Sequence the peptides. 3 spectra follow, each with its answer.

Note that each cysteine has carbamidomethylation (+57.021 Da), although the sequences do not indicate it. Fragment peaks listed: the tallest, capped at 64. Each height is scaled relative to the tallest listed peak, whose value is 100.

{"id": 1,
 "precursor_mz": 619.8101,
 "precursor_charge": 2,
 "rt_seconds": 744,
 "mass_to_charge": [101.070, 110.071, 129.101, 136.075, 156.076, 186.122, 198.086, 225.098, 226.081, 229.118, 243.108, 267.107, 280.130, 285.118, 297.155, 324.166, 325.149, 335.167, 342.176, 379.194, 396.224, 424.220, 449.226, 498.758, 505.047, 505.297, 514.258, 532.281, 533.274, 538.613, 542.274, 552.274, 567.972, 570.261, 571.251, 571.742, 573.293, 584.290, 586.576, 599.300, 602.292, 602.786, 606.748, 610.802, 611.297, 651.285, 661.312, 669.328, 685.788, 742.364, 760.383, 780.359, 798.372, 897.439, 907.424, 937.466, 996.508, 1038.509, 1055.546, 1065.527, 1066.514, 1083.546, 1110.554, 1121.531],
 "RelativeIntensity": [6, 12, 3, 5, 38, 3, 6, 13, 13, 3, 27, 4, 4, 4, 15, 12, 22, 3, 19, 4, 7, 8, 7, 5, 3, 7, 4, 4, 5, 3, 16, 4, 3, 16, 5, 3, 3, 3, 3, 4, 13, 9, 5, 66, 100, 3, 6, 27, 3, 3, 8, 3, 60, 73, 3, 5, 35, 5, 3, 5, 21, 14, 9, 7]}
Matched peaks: 156.076 is y1, 285.118 is y2, 570.261 is y4, 669.328 is y5, 335.167 is y5++, 798.372 is y6, 897.439 is y7, 449.226 is y7++, 996.508 is y8, 498.758 is y8++, 1110.554 is y9, 243.108 is b2, 342.176 is b3, 1083.546 is b9, 542.274 is b9++, 267.107 is y2-H2O, 780.359 is y6-H2O, 225.098 is b2-H2O, 226.081 is b2-NH3, 324.166 is b3-H2O, 325.149 is b3-NH3, 424.220 is b4-NH3, 552.274 is b5-H2O, 937.466 is b8-NH3, 1065.527 is b9-H2O, 1066.514 is b9-NH3, 101.070 is a1, 1055.546 is a9, 610.802 is prec-H2O++, 611.297 is prec-NH3++, 229.118 is internal VE, 514.258 is internal EVRE, 110.071 is immonium H
Proposed peptide: QNVVEVREEH
Estimated probability: 99%
Mass error: +0.4 ppm

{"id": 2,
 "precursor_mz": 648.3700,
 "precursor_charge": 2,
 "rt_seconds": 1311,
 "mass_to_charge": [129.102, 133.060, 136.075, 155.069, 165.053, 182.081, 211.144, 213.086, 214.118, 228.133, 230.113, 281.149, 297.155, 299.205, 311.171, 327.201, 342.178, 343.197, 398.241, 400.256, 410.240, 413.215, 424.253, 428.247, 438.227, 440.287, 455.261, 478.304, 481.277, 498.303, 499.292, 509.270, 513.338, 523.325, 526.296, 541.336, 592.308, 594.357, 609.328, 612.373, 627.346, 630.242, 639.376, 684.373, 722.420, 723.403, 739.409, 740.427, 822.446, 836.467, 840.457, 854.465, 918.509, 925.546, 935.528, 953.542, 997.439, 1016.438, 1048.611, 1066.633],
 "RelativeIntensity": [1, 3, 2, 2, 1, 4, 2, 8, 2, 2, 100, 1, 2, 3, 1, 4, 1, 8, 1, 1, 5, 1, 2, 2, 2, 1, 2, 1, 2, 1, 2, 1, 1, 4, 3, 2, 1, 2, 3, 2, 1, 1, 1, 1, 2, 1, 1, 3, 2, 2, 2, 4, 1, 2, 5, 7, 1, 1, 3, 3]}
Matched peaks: 133.060 is y1, 230.113 is y2, 343.197 is y3, 499.292 is y5, 684.373 is y7, 228.133 is b3, 327.201 is b4, 428.247 is b5, 541.336 is b6, 612.373 is b7, 740.427 is b8, 854.465 is b10, 953.542 is b11, 1066.633 is b12, 213.086 is y2-NH3, 424.253 is y4-H2O, 410.240 is b5-H2O, 523.325 is b6-H2O, 594.357 is b7-H2O, 722.420 is b8-H2O, 723.403 is b8-NH3, 836.467 is b10-H2O, 935.528 is b11-H2O, 1048.611 is b12-H2O, 299.205 is a4, 400.256 is a5, 513.338 is a6, 925.546 is a11, 639.376 is prec-H2O++, 211.144 is internal LP, 214.118 is internal GGV, 342.178 is internal QGGV
Proposed peptide: LGGVTIAQGGVLPN
Estimated probability: 99%
Mass error: +0.7 ppm

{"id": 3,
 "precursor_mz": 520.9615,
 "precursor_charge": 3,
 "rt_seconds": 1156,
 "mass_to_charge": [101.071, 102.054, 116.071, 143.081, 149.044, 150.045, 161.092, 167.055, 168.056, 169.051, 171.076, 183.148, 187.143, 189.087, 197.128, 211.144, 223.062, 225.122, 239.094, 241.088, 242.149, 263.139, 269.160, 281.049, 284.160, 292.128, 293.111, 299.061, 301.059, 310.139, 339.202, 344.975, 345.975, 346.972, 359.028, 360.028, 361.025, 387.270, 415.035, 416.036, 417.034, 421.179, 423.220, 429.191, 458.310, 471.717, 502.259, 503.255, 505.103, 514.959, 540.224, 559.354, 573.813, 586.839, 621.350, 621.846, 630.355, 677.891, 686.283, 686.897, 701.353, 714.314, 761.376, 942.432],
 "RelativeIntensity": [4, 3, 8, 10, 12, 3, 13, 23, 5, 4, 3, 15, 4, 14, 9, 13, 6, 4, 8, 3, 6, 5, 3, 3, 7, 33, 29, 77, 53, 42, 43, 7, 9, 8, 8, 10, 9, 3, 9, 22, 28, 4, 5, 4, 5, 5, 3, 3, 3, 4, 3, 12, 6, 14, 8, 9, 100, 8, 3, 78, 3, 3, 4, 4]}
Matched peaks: 387.270 is y3, 458.310 is y4, 559.354 is y5, 586.839 is y10++, 630.355 is y11++, 686.897 is y12++, 189.087 is b2, 761.376 is b7, 621.350 is y11-H2O++, 621.846 is y11-NH3++, 677.891 is y12-H2O++, 171.076 is b2-H2O, 284.160 is b3-H2O, 161.092 is a2, 514.959 is prec-H2O+++, 101.071 is immonium Q, 102.054 is immonium E
Proposed peptide: STISSREIQTAVRL
Estimated probability: 95%
Mass error: -0.3 ppm

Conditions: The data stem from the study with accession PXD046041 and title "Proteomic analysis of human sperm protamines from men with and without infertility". The sample was sourced from Homo sapiens. Sample details: material: sperm; extract: acid-extracted protamines, gel bands of protamine 1 and 2. Digestion was done with chymotrypsin. Measurements were performed with Orbitrap Fusion Lumos as the instrument.